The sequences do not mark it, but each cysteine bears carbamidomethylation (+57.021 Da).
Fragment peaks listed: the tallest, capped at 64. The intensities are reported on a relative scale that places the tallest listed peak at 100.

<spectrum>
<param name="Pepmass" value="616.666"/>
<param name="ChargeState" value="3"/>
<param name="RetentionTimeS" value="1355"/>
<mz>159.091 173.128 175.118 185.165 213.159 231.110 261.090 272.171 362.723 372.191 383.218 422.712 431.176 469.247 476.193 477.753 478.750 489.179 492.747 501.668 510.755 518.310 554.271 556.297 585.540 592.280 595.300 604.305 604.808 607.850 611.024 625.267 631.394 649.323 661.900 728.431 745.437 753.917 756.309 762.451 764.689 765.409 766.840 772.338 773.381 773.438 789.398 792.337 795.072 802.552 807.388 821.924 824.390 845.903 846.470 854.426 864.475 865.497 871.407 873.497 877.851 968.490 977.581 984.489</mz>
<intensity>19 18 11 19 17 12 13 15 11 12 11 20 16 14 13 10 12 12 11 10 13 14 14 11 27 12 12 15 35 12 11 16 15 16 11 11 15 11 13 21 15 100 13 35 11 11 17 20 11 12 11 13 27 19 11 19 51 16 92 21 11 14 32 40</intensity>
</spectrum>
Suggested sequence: NSSHAGAFVIVTEEAIAK[+4.0251], 35%
Measured neutral mass: 1846.976 Da
Peak identities:
* 383.218 = y_7 2+
* 977.581 = y_9
* 625.267 = b_7
* 772.338 = b_8
* 871.407 = b_9
* 984.489 = b_10
* 492.747 = b_10 2+
* 518.310 = y_5-NH3
* 431.176 = int TEEA

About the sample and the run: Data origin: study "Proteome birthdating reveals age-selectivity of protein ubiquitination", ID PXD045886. Source organism: Homo sapiens. Sample conditions: treatment: vehicle (DMSO). Cleavage enzyme: trypsin. Peptides were fragmented with HCD and the spectra were recorded on Orbitrap Fusion Lumos.